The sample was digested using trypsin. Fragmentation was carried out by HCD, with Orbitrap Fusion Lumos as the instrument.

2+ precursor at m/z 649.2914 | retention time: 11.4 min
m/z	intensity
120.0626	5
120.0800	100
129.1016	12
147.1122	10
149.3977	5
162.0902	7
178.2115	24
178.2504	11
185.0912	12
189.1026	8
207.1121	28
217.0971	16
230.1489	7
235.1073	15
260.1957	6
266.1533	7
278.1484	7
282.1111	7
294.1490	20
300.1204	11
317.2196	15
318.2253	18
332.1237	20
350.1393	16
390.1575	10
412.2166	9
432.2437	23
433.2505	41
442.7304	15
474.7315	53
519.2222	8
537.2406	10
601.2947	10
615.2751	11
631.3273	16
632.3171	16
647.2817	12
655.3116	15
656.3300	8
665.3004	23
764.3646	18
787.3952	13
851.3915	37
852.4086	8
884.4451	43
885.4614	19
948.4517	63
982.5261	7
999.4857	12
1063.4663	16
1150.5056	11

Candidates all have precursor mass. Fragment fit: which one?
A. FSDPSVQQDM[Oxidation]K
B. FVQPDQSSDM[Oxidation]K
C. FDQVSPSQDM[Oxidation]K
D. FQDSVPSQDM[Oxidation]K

(A)
b and y ions that find a matching peak: 12 for A, 3 for B, 4 for C and 4 for D.

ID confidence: confident, 99%
Explained peaks: 147.1122 (y1) | 294.1490 (y2) | 537.2406 (y4) | 665.3004 (y5) | 764.3646 (y6) | 851.3915 (y7) | 948.4517 (y8) | 474.7315 (y8²⁺) | 1063.4663 (y9) | 1150.5056 (y10) | 235.1073 (b2) | 350.1393 (b3) | 129.1016 (y1-H2O) | 230.1489 (y2-CH4SO) | 519.2222 (y4-H2O) | 601.2947 (y5-CH4SO) | 647.2817 (y5-H2O) | 787.3952 (y7-CH4SO) | 884.4451 (y8-CH4SO) | 442.7304 (y8-CH4SO²⁺) | 217.0971 (b2-H2O) | 332.1237 (b3-H2O) | 615.2751 (b6-H2O) | 207.1121 (a2) | 185.0912 (int. PS) | 282.1111 (int. SDP-H2O) | 300.1204 (int. SDP) | 655.3116 (int. PSVQQD) | 120.0800 (imm(F))